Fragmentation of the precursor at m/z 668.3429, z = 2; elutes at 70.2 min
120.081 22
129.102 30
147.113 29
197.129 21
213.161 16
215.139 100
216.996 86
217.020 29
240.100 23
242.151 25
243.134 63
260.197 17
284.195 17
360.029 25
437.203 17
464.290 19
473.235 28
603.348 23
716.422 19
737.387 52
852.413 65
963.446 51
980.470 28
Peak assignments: 120.08 F immonium, 129.10 y1-18, 147.11 y1, 215.14 a2, 242.15 int. LQ, 243.13 b2, 260.20 y2, 464.29 y4, 737.39 y7, 852.41 y8, 963.45 y9-17, 980.47 y9
Putative IDs:
- ELLQDGSEFGIK	almost certain
Elemental formula: C59H94N14O21; Error: -0.4 ppm; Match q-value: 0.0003; Organism: Streptococcus mutans

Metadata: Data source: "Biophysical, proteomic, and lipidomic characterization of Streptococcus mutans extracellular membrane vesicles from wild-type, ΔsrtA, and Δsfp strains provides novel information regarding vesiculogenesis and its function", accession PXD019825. The sample derives from Streptococcus mutans serotype C. Sample details: material: cytoplasmic membrane; medium: Terleckyj defined medium; genotype: sfp deletion. Digestion protease: trypsin. The instrument used was Q Exactive HF.